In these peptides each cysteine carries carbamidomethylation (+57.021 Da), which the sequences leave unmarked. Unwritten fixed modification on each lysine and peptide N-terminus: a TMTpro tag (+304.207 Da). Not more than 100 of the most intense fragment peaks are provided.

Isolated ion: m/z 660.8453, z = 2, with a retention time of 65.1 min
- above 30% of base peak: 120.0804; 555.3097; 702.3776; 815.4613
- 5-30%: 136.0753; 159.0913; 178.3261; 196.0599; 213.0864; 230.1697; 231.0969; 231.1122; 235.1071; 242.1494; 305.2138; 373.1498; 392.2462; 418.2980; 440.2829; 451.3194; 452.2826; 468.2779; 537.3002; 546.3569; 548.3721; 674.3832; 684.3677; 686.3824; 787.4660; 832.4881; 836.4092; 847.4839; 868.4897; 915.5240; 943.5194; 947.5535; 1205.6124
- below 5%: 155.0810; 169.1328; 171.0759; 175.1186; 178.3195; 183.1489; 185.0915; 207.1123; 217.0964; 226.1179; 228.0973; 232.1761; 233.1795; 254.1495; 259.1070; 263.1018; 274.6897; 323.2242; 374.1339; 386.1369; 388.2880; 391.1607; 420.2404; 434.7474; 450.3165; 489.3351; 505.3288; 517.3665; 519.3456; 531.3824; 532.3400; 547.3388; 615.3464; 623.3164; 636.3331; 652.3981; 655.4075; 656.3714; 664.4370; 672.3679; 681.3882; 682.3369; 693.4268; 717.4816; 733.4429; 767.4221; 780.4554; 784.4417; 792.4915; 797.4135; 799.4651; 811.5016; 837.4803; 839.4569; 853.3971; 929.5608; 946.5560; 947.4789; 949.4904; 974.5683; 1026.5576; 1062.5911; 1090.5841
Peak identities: 120.0804 imm F | 136.0753 imm Y | 207.1123 int(SF-CO) | 213.0864 y2-H2O | 217.0964 int(SF-H2O) | 231.0969 y2 | 235.1071 int(SF) | 242.1494 int(LQ) | 263.1018 int(FD) | 305.2138 cleaved tag | 391.1607 int(QFD) | 440.2829 a1 | 468.2779 b1 | 537.3002 b2-H2O | 555.3097 b2 | 674.3832 a3 | 684.3677 b3-H2O | 702.3776 b3 | 787.4660 a4 | 815.4613 b4 | 915.5240 a5 | 943.5194 b5 | 1062.5911 a6 | 1090.5841 b6 | 1205.6124 b7
Peptide matches: {"YSFLQFDP": "fairly confident"}
Theoretical neutral mass: 1319.6722 Da | Precursor mass error: +2.9 ppm | Matched intensity: 57% | Cleavages seen: 7 of 7 | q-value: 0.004 | Observed mass: 1319.676 Da

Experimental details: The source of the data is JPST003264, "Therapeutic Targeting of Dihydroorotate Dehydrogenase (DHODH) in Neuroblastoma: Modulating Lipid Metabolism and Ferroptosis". The sample was taken from Homo sapiens. Conditions of this sample: strain: SK-N-BE(2)C; material: cells; medium: DMEM with 10% fetal bovine serum; mixed conditions: Regorafenib vs DMSO vehicle, DHODH shRNA knockdown vs LacZ control; fraction: fraction 7. The protease used was trypsin. The mass spectrometer used was Orbitrap Fusion Lumos, with HCD as the fragmentation method.